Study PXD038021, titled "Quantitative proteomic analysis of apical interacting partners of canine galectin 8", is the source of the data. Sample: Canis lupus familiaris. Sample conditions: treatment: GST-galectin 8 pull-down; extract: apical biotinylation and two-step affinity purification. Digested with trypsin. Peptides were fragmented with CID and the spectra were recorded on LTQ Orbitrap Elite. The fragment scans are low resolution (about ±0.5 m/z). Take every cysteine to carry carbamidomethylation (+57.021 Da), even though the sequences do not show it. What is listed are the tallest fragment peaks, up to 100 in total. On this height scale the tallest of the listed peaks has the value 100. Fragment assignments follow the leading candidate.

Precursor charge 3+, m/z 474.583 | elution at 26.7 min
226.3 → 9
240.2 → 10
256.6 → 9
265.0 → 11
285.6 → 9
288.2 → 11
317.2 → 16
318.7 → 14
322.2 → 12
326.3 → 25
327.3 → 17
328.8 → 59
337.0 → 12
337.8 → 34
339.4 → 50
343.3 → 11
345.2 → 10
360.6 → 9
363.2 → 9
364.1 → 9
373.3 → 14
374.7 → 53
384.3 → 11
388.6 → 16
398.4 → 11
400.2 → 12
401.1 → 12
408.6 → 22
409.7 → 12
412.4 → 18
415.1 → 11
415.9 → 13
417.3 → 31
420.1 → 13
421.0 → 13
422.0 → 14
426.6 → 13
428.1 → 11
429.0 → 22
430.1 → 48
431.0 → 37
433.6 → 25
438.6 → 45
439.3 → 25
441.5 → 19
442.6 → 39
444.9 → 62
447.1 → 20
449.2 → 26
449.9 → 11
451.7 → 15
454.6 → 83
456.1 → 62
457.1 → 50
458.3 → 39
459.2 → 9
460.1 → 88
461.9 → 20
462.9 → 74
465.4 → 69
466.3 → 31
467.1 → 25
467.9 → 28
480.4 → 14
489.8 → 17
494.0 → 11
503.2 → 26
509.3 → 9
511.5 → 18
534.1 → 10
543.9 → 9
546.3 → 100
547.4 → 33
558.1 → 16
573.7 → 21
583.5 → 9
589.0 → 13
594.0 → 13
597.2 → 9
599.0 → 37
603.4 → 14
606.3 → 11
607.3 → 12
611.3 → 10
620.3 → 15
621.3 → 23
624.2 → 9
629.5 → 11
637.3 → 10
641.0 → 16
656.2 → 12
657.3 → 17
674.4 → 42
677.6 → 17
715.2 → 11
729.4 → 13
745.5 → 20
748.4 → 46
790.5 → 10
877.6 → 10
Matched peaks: 288.2 -> y(2) +LR, 417.3 -> y(3) +E, 546.3 -> y(4) +E, 674.4 -> y(5) +Q, 745.5 -> y(6) +A, 373.3 -> y(6)++, 599.0 -> y(11)++, 226.3 -> b(2) +KP, 606.3 -> b(6), 339.4 -> b(7)++ +A, 748.4 -> b(8) +A, 374.7 -> b(8)++, 438.6 -> b(9)++ +Q, 547.4 -> y(4) 13C
Matches:
- KPPPGEAAQEELR	99%
PTMs: none
Molecular formula: C61H100N18O21
Explained intensity: 22%
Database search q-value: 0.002
Precursor neutral mass: 1420.727 Da